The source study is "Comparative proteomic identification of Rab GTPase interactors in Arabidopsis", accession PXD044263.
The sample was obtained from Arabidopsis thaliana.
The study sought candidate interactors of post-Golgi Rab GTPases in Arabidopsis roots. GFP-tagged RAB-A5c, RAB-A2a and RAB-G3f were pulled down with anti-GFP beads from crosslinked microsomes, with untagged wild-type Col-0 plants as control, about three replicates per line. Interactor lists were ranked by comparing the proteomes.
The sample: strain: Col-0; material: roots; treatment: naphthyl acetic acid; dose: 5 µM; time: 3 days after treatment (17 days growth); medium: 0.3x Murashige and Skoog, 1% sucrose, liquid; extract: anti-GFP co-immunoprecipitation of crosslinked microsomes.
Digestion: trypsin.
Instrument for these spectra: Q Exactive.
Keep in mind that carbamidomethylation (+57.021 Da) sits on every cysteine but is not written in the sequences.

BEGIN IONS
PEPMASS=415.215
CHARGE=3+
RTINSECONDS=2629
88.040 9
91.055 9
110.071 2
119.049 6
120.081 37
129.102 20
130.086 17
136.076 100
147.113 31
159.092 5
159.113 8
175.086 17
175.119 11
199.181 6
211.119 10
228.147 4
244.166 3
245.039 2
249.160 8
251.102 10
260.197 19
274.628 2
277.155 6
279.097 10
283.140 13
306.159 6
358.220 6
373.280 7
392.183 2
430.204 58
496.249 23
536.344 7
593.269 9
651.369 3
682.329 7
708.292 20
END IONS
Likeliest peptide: ARSDYDYLIK, probability 0.99
Modifications: none
Elemental formula: C56H86N14O18
Calculated monoisotopic mass: 1242.6245 Da
Explained intensity: 68%
Backbone bonds with an ion: 7 of 9
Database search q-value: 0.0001
Observed mass: 1242.623 Da
Fragment matches:
Imm-D: 88.04
y1-H2O: 129.10
y1-NH3: 130.09
Imm-Y: 136.08
y1: 147.11
b2-NH3: 211.12
b2: 228.15
internal-YL-CO: 249.16
internal-DY-CO: 251.10
y2: 260.20
internal-YL: 277.16
internal-DY: 279.10
y3: 373.28
internal-DYL: 392.18
b4: 430.20
y4: 536.34
b5: 593.27
y5: 651.37
b6: 708.29